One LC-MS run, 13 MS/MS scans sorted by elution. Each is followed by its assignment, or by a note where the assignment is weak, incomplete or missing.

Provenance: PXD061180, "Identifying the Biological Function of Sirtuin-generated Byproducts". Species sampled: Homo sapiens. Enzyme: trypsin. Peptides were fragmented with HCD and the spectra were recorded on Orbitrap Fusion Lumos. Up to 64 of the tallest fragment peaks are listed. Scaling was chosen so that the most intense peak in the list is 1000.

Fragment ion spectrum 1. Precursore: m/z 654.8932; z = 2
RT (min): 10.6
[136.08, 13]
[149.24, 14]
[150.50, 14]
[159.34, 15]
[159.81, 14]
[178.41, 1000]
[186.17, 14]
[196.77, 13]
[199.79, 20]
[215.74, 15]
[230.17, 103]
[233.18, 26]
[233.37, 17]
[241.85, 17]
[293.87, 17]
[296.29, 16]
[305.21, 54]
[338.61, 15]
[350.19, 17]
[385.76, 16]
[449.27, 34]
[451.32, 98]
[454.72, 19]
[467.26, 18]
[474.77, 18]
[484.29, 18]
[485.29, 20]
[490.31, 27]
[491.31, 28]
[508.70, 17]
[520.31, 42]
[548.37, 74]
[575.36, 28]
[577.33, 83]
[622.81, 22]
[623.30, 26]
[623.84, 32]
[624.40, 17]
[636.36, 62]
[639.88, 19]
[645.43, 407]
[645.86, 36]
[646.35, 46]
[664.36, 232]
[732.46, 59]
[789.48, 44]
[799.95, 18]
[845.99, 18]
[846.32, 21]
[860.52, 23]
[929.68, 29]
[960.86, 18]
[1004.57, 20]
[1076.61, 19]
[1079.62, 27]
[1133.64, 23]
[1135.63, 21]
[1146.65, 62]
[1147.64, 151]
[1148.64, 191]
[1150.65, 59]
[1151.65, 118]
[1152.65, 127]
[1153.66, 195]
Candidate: [+304.2071]-GSAGSPPK[+304.2071], probability 0.99
Identified fragments:
  305.21 intact tag
  449.27 b2+
  451.32 y1+
  520.31 b3+
  548.37 y2+
  577.33 b4+
  636.36 a5+
  645.43 y3+
  646.35 b5-H2O+
  664.36 b5+
  732.46 y4+
  789.48 y5+
  860.52 y6+

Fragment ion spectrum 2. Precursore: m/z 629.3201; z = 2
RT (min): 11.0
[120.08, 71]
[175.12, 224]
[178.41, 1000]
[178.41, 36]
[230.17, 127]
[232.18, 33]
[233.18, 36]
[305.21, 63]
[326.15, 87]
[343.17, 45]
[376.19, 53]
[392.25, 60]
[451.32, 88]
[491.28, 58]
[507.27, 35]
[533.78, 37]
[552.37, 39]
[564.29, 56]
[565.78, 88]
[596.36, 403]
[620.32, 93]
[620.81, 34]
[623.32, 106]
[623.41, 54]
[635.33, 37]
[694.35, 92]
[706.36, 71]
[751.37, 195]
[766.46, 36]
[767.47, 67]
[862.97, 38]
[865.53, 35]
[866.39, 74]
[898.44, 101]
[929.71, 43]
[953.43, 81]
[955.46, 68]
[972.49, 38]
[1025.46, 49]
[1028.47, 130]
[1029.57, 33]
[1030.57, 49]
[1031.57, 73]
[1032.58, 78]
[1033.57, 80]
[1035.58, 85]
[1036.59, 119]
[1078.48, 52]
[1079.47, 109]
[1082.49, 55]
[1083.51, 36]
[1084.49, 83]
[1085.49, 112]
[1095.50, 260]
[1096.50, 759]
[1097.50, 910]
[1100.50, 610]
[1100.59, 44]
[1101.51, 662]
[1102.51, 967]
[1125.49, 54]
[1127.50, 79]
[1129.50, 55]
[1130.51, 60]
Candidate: [+304.2071]-SC[+57.0215]AAGFGQR, probability 0.90
Identified fragments:
  120.08 imm. F
  175.12 y1+
  305.21 intact tag
  343.17 y3-NH3+
  392.25 b1+
  507.27 y4+
  564.29 y5+
  620.32 prec-H2O++
  620.81 prec-NH3++
  623.32 b3+
  635.33 y6+
  694.35 b4+
  706.36 y7+
  751.37 b5+
  866.39 y8+
  898.44 b6+
  955.46 b7+

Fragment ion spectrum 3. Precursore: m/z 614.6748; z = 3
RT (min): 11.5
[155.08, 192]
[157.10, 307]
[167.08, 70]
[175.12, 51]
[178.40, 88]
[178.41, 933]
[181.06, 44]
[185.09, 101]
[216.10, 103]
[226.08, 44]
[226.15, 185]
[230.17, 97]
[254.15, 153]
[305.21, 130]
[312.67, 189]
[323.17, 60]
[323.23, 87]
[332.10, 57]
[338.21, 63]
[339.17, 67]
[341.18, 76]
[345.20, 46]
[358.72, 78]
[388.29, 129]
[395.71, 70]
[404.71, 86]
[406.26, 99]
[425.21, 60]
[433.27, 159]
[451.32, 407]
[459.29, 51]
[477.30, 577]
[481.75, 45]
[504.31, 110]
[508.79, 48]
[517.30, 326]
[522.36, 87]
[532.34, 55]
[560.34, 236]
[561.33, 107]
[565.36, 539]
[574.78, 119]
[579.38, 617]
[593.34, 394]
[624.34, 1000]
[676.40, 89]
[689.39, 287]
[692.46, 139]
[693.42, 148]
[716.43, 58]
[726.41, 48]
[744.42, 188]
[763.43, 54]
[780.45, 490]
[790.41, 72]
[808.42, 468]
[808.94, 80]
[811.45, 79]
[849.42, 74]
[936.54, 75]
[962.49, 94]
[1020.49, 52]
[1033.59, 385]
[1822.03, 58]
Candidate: [+304.2071]-TAM[+15.9949]PSPGVSQNK[+304.2071] selected as M+1, probability 0.99
Identified fragments:
  155.08 internal-PG
  157.10 internal-GV
  167.08 internal-PS-H2O
  185.09 internal-PS
  216.10 internal-SQ
  254.15 internal-PGV
  305.21 intact tag
  339.17 internal-PSPG
  341.18 internal-SPGV
  406.26 b1+
  451.32 y1+
  459.29 b2-H2O+
  477.30 b2+
  508.79 y7-NH3++
  517.30 y7++
  560.34 b3-CH4SO+
  565.36 y2+
  624.34 b3+
  676.40 y3-NH3+
  693.42 y3+
  744.42 b5-CH4SO+
  763.43 y4-NH3+
  780.45 y4+
  790.41 b5-H2O+
  808.42 b5+
  936.54 y6+
  962.49 b7+
  1033.59 y7+

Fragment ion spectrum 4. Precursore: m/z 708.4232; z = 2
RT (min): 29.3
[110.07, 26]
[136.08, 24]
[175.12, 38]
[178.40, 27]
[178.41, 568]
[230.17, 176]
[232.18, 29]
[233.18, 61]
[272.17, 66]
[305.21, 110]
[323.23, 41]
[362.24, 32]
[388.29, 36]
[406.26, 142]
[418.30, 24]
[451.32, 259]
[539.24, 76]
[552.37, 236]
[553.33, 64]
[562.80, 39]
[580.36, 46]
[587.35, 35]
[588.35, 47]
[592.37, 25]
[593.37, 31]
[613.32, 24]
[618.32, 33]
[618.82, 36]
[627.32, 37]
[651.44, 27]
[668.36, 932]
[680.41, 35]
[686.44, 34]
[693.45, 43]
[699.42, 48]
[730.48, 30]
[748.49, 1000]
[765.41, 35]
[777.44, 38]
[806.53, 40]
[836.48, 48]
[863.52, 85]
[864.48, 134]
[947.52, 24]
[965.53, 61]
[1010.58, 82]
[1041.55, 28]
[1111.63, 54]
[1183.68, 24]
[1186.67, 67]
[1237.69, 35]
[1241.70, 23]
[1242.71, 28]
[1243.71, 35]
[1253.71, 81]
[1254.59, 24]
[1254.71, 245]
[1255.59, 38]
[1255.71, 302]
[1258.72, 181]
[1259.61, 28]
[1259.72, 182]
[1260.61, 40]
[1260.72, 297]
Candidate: [+304.2071]-TFDPVTK[+304.2071], probability 0.99
Identified fragments:
  305.21 intact tag
  406.26 b1+
  451.32 y1+
  552.37 y2+
  553.33 b2+
  651.44 y3+
  668.36 b3+
  699.42 prec-H2O++
  730.48 y4-H2O+
  748.49 y4+
  765.41 b4+
  836.48 a5+
  863.52 y5+
  864.48 b5+
  947.52 b6-H2O+
  965.53 b6+
  1010.58 y6+

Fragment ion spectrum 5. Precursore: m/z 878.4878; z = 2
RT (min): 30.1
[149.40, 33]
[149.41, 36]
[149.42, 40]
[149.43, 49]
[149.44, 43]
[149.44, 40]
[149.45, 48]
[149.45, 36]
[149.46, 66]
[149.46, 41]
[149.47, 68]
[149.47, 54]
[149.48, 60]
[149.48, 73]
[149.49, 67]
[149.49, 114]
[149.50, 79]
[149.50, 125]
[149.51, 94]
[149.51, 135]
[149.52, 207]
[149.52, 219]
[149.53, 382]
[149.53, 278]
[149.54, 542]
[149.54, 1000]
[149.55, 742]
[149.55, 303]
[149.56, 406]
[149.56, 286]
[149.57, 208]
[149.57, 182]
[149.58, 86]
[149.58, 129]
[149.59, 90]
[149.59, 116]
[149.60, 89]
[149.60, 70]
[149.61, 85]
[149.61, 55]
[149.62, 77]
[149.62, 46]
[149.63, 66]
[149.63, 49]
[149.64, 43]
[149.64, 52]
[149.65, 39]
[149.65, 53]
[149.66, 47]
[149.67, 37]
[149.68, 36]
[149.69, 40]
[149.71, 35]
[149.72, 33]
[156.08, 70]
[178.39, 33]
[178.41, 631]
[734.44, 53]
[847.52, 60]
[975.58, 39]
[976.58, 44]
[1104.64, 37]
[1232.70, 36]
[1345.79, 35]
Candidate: [+304.2071]-TITNLQQQIQQH, probability 0.35
Identified fragments:
  156.08 y1+
  734.44 b4+
  847.52 b5+
  975.58 b6+
  976.58 b6+ isotope

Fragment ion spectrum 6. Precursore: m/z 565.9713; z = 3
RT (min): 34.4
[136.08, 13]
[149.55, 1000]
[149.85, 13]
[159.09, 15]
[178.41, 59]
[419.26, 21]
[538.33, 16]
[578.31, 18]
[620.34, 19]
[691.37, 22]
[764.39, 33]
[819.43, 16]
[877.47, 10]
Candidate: [+304.2071]-N[+0.9840]GTWLQATAATTR, probability 0.40
Identified fragments:
  159.09 imm. W
  578.31 b3+
  620.34 y6+
  691.37 y7+
  764.39 b4+
  819.43 y8+
  877.47 b5+

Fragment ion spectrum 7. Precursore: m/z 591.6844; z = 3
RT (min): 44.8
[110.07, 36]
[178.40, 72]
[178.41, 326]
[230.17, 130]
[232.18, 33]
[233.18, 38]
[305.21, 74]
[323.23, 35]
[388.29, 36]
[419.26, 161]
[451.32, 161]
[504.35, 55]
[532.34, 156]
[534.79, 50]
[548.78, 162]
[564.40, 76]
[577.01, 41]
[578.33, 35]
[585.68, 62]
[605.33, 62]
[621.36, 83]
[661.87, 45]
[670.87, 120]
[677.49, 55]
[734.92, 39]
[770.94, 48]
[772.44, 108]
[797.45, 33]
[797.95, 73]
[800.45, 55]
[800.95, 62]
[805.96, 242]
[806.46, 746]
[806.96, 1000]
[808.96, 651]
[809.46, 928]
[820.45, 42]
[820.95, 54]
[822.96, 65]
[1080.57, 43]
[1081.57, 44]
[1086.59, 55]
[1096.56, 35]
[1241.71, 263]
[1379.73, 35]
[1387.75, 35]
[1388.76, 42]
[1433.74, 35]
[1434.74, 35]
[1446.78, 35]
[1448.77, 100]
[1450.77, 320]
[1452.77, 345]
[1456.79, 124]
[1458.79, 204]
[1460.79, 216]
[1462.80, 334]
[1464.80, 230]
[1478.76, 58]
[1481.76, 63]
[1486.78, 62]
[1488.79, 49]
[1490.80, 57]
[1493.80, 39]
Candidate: [+304.2071]-NIPQSTEILK[+304.2071] with a sodium ion in place of a proton (+21.982 Da) (unlocalised), probability 0.40
Identified fragments:
  305.21 intact tag
  419.26 b1+
  451.32 y1+
  504.35 a2+
  532.34 b2+
  564.40 y2+
  585.68 prec-H2O+++
  621.36 y8++
  677.49 y3+
  1096.56 b7+
  1241.71 y8+

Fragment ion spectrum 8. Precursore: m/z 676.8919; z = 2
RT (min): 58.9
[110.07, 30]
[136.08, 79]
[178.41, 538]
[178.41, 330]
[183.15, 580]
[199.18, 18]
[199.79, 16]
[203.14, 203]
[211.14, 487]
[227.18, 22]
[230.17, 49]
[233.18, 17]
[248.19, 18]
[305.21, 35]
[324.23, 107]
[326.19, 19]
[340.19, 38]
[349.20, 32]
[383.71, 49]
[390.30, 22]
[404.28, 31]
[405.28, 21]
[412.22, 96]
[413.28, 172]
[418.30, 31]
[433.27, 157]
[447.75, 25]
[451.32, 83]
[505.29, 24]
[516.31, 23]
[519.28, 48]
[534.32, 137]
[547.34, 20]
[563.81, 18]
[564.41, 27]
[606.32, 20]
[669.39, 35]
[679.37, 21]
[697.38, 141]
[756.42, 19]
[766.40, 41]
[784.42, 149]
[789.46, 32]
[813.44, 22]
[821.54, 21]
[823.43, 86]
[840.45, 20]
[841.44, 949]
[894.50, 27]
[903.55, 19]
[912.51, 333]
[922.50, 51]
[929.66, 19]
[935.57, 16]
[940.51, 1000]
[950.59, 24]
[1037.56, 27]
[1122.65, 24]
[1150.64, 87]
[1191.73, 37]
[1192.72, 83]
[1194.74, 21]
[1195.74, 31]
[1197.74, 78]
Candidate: [+304.2071]-QTYSGVPIIA, probability 0.99
Identified fragments:
  136.08 imm. Y
  183.15 internal-PI-CO
  199.18 internal-II-CO
  203.14 y2+
  211.14 internal-PI
  227.18 internal-II
  305.21 intact tag
  324.23 internal-PII
  405.28 a1+
  413.28 y4+
  433.27 b1+
  516.31 b2-H2O+
  534.32 b2+
  669.39 a3+
  679.37 b3-H2O+
  697.38 b3+
  756.42 a4+
  766.40 b4-H2O+
  784.42 b4+
  813.44 a5+
  823.43 b5-H2O+
  841.44 b5+
  912.51 a6+
  922.50 b6-H2O+
  940.51 b6+
  1037.56 b7+
  1122.65 a8+
  1150.64 b8+

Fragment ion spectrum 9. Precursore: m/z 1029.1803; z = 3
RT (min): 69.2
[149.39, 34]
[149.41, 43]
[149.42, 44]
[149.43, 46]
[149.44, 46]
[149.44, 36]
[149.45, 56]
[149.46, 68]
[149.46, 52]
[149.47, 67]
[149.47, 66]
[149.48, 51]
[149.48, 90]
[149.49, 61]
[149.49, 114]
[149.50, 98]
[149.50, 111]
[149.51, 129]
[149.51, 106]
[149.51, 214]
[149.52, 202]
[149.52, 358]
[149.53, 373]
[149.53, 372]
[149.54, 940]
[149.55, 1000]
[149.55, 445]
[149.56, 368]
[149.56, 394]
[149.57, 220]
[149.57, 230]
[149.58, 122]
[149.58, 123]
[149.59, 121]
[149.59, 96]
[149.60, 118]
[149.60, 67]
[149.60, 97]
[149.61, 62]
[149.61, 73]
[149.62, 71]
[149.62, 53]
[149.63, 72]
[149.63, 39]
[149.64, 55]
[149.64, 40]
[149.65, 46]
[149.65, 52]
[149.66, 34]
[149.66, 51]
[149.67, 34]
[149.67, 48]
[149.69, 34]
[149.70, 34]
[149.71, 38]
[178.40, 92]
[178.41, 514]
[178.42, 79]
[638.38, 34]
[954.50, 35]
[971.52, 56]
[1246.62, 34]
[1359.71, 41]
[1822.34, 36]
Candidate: unassigned

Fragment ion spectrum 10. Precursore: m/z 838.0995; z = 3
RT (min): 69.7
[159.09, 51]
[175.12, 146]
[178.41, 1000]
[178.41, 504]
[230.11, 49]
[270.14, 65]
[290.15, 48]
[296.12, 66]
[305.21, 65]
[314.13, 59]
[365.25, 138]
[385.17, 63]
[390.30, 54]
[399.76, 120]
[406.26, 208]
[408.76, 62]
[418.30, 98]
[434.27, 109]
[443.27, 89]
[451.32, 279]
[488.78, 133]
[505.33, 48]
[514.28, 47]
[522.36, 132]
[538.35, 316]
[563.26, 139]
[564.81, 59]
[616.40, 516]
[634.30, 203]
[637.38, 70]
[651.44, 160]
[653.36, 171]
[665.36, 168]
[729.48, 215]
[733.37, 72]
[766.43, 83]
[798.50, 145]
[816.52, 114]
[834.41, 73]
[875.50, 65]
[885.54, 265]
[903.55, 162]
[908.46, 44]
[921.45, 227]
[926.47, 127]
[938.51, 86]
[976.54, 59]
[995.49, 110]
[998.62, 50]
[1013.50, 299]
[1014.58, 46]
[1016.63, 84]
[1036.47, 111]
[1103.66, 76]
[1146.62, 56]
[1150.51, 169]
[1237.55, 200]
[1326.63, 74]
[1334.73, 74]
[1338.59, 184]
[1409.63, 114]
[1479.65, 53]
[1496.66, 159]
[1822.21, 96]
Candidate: [+304.2071]-TPLLSSLSATSNN[+0.9840]STVAC[+57.0215]IDR, probability 0.98
Identified fragments:
  175.12 y1+
  290.15 y2+
  305.21 intact tag
  406.26 b1+
  563.26 y4+
  616.40 b3+
  634.30 y5+
  729.48 b4+
  733.37 y6+
  798.50 b5-H2O+
  816.52 b5+
  834.41 y7+
  885.54 b6-H2O+
  903.55 b6+
  921.45 y8+
  998.62 b7-H2O+
  1016.63 b7+
  1036.47 y9+
  1103.66 b8+
  1150.51 y10+
  1237.55 y11+
  1338.59 y12+
  1409.63 y13+
  1496.66 y14+

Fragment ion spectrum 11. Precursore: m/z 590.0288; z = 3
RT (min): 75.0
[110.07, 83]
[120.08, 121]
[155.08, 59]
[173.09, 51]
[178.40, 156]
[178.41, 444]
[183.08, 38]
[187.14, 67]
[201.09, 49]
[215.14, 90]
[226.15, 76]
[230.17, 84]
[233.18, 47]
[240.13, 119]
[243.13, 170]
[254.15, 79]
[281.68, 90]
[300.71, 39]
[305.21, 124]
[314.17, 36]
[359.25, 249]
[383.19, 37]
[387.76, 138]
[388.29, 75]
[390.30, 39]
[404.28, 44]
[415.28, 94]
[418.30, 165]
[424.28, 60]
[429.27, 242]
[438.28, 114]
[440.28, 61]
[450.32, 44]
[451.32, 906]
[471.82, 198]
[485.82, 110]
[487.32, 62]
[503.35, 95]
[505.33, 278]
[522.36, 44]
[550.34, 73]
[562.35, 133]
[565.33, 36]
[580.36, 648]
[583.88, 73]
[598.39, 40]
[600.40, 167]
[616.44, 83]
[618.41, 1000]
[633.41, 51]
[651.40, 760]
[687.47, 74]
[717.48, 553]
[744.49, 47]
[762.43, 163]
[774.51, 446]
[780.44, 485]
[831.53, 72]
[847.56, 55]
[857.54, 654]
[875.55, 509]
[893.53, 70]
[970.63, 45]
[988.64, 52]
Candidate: [+304.2071]-ISIVGTLEAEK[+304.2071], probability 0.99
Identified fragments:
  173.09 internal-EA-CO
  183.08 internal-EA-H2O
  187.14 internal-TL-CO
  201.09 internal-EA
  215.14 internal-TL
  243.13 internal-LE
  281.68 y2-H2O++
  305.21 intact tag
  314.17 internal-LEA
  390.30 a1+
  418.30 b1+
  451.32 y1+
  487.32 b2-H2O+
  505.33 b2+
  562.35 y2-H2O+
  580.36 y2+
  600.40 b3-H2O+
  618.41 b3+
  651.40 y3+
  717.48 b4+
  762.43 y4-H2O+
  774.51 b5+
  780.44 y4+
  847.56 a6+
  857.54 b6-H2O+
  875.55 b6+
  893.53 y5+
  970.63 b7-H2O+
  988.64 b7+

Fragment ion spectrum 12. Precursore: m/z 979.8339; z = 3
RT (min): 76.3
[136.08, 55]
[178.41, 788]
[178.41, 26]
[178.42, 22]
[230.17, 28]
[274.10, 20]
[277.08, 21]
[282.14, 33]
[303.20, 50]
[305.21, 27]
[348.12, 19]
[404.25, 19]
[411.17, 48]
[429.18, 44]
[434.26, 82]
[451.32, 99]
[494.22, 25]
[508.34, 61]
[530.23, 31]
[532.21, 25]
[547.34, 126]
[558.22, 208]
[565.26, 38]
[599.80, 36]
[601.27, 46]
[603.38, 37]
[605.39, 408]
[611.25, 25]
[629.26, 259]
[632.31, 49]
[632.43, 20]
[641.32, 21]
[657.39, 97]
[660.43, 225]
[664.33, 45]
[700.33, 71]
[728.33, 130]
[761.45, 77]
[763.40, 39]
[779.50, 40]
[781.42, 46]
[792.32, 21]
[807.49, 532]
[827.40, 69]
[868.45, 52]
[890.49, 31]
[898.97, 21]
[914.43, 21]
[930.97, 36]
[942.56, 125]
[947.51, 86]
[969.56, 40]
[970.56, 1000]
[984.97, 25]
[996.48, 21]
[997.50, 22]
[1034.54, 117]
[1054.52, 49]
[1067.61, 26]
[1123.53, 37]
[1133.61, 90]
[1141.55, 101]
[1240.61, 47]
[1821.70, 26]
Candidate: [+304.2071]-ELLFYPPSM[+15.9949]EAVVSGESC[+57.0215]P[+15.9949]GK[+304.2071], probability 0.70
Identified fragments:
  136.08 imm. Y
  274.10 internal-SGE
  277.08 internal-M[+15.9949]E
  282.14 internal-PPS
  305.21 intact tag
  348.12 internal-M[+15.9949]EA
  429.18 internal-PPSM[+15.9949]
  434.26 b1+
  451.32 y1+
  508.34 y2+
  532.21 internal-PSM[+15.9949]EA
  547.34 b2+
  558.22 internal-PPSM[+15.9949]E
  603.38 y3-H2O+
  629.26 internal-PPSM[+15.9949]EA
  632.43 a3+
  660.43 b3+
  763.40 y4-H2O+
  779.50 a4+
  781.42 y4+
  807.49 b4+
  868.45 y5+
  942.56 a5+
  970.56 b5+
  997.50 y6+
  1054.52 y7+
  1067.61 b6+
  1123.53 y8-H2O+
  1141.55 y8+
  1240.61 y9+

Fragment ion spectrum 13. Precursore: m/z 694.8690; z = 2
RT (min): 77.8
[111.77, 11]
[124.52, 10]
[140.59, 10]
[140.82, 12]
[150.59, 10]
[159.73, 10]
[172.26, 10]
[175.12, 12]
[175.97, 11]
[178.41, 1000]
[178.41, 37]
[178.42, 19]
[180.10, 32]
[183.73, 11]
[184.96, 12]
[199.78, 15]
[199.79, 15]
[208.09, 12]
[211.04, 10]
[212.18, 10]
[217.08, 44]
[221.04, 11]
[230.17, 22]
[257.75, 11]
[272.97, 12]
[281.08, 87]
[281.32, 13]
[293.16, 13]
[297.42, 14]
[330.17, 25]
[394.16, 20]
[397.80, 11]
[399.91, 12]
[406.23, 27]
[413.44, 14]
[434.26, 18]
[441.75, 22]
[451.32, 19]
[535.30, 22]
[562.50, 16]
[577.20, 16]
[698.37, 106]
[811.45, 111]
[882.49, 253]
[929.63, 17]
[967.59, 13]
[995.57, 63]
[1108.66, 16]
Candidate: [+304.2071]-ETYLAILM[+15.9949]D, probability 0.99
Identified fragments:
  217.08 y2-CH4SO+
  281.08 y2+
  330.17 y3-CH4SO+
  394.16 y3+
  434.26 b1+
  535.30 b2+
  698.37 b3+
  811.45 b4+
  882.49 b5+
  995.57 b6+
  1108.66 b7+